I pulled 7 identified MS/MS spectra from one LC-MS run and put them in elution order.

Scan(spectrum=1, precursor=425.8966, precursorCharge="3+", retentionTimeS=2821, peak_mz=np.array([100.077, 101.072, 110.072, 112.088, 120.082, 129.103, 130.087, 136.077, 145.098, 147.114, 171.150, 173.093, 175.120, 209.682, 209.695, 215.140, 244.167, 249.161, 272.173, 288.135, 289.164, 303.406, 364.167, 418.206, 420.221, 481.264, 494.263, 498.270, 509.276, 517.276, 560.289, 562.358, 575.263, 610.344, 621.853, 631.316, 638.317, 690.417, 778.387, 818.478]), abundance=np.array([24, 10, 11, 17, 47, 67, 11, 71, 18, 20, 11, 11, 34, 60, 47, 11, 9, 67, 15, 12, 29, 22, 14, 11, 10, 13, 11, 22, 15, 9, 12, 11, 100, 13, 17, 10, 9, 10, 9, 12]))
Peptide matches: {"RANRFNVENR": "99%"}
Elemental formula: C52H86N22O16 | Backbone bonds with an ion: 7 of 9 | Protein's organism: Drosophila melanogaster | Neutral mass: 1274.668 Da
Fragment assignments: 120.082: immonium F; 175.120: y1+; 289.164: y2+; 112.088: immonium R-NH3; 481.264: b4-NH3+; 560.289: y9++; 494.263: b8++; 418.206: y3+; 420.221: parent-NH3+++; 631.316: y5+; 517.276: y4+; 778.387: y6+

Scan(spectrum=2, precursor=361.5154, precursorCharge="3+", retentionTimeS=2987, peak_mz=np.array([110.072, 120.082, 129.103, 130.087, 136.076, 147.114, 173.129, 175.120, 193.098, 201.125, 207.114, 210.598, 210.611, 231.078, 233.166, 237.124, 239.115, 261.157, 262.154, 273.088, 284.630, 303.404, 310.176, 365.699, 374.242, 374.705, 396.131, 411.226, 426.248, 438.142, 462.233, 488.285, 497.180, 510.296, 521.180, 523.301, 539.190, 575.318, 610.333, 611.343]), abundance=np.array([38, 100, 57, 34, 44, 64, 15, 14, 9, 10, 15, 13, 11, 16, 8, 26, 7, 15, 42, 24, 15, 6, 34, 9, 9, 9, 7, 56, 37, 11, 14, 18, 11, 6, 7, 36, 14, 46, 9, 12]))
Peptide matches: {"NGYHTVTYK": "99%"}
Elemental formula: C49H71N13O15 | Backbone bonds with an ion: 6 of 8 | Protein's organism: Drosophila melanogaster | Neutral mass: 1081.524 Da
Fragment assignments: 147.114: y1+; 129.103: y1-H2O+; 411.226: y3+; 136.076: immonium Y; 110.072: immonium H; 310.176: y2+; 130.087: y1-NH3+; 611.343: y5+; 374.705: y6++; 365.699: y6-H2O++; 510.296: y4+
Probably mixed in: FSNLGGK, 2+, precursor 361.70. Ions: 261.157: y3+; 374.242: y4+; 488.285: y5+; 575.318: y6+

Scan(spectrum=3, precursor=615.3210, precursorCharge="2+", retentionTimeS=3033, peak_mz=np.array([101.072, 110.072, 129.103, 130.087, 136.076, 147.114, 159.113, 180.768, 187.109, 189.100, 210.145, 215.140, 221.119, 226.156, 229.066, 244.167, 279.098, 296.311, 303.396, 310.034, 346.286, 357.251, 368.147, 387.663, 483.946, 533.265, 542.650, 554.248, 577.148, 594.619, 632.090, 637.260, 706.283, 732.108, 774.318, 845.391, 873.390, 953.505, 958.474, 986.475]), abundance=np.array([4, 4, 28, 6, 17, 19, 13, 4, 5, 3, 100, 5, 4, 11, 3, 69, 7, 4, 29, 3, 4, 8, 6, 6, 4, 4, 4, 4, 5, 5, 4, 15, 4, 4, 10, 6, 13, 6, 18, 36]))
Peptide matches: {"YRDSDHVLPK": "98%"}
Elemental formula: C54H84N16O17 | Backbone bonds with an ion: 5 of 9 | Protein's organism: Drosophila melanogaster | Neutral mass: 1228.627 Da
Fragment assignments: 244.167: y2+; 986.475: b8+; 129.103: y1-H2O+; 147.114: y1+; 958.474: a8+; 136.076: immonium Y; 637.260: b5+; 873.390: b7+; 226.156: y2-H2O+; 774.318: b6+; 357.251: y3+; 130.087: y1-NH3+; 845.391: a7+; 387.663: b6++; 110.072: immonium H; 533.265: b9-H2O++

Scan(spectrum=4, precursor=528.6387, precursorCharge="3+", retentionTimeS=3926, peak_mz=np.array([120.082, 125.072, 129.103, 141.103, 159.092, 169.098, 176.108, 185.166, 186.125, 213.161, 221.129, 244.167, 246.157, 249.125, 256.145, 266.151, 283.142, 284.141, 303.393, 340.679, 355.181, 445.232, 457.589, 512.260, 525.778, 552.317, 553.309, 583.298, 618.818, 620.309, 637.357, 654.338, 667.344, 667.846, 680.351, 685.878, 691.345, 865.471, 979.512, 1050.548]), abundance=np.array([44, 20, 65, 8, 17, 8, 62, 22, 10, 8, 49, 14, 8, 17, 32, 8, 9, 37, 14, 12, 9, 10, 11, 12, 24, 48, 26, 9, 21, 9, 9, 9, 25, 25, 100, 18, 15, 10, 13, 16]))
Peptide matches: {"LVPPAPEGAAKPPNPK at M+1": "85%"}
Elemental formula: C73H119N19O20 | Backbone bonds with an ion: 5 of 15 | Neutral mass: 1582.894 Da (M+1 peak)
Fragment assignments: 129.103: y1-H2O+; 552.317: y5+; 553.309: y11++; 185.166: a2+; 685.878: y14++; 244.167: y2+; 457.589: y14+++; 637.357: y13++; 213.161: b2+

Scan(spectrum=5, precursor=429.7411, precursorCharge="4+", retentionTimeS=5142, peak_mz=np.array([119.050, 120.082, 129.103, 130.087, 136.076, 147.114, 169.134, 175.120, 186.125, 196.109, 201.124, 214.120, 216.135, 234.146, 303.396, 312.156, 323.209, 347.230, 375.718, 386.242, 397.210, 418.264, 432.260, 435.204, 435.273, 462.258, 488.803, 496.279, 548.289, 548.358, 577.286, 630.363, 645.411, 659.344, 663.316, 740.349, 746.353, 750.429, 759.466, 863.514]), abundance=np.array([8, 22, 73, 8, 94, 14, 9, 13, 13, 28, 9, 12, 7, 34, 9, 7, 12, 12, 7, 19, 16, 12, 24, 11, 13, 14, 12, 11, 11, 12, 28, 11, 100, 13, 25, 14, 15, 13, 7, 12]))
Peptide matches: {"DKGKHALIIYDDLSK": "99%"}
Elemental formula: C77H126N20O24 | Backbone bonds with an ion: 8 of 14 | Protein's organism: Drosophila melanogaster | Neutral mass: 1714.935 Da
Fragment assignments: 136.076: immonium Y; 129.103: y1-H2O+; 234.146: y2+; 577.286: y5+; 432.260: b8++; 147.114: y1+; 740.349: y6+; 462.258: y4+; 750.429: b7+; 435.273: int. HALI; 863.514: b8+; 488.803: b9++; 347.230: y3+; 130.087: y1-NH3+; 375.718: b7++; 216.135: a2+
Probably mixed in: KGTVPFYVYSK, 3+, precursor 430.24. Ions: 186.125: b2+; 386.242: b4+; 397.210: y3+; 496.279: y4+; 630.363: b6+; 659.344: y5+

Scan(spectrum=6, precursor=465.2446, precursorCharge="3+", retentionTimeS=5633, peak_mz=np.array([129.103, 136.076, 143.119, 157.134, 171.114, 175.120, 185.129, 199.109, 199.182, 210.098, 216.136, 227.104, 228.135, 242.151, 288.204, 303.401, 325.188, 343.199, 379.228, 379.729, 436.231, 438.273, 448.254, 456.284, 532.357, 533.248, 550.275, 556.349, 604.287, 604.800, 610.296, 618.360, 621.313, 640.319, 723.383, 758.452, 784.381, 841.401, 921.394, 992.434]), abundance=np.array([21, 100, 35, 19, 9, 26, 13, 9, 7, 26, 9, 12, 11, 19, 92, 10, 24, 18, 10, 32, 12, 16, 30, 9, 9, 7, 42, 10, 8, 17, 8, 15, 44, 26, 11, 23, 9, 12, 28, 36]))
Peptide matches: {"IQTIPGYANNFR": "90%"}
Elemental formula: C63H96N18O18 | Backbone bonds with an ion: 9 of 11 | Protein's organism: Drosophila melanogaster | Neutral mass: 1392.712 Da
Fragment assignments: 136.076: immonium Y; 621.313: y5+; 550.275: y4+; 175.120: y1+; 325.188: b3-H2O+; 242.151: b2+; 343.199: b3+; 438.273: b4-H2O+; 436.231: y3+; 841.401: y7+; 456.284: b4+; 784.381: y6+; 604.287: y5-NH3+; 533.248: y4-NH3+

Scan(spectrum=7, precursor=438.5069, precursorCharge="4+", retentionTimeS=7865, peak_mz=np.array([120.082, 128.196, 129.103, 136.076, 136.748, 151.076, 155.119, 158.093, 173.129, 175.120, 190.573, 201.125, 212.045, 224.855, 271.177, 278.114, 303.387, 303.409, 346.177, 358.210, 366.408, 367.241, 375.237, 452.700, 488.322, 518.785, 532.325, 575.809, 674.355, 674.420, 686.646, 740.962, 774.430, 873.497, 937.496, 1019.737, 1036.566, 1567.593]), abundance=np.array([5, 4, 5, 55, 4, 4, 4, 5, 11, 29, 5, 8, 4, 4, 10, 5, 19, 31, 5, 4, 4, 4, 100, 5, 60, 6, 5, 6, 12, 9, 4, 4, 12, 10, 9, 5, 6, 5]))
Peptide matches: {"KNRFEVVYNLLSLR": "99%"}
Elemental formula: C80H131N23O21 | Backbone bonds with an ion: 7 of 13 | Protein's organism: Drosophila melanogaster | Neutral mass: 1749.998 Da
Fragment assignments: 375.237: y3+; 488.322: y4+; 136.076: immonium Y; 175.120: y1+; 774.430: b6+; 173.129: int. LS-CO; 873.497: b7+; 271.177: y2-NH3+; 201.125: int. LS; 575.809: b9++; 518.785: b8++; 1036.566: b8+; 120.082: immonium F; 158.093: y1-NH3+; 278.114: int. YN; 358.210: y3-NH3+

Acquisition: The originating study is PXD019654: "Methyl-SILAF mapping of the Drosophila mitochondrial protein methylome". Sample species: Drosophila melanogaster. Digestion enzyme: trypsin. Fragmentation used: HCD.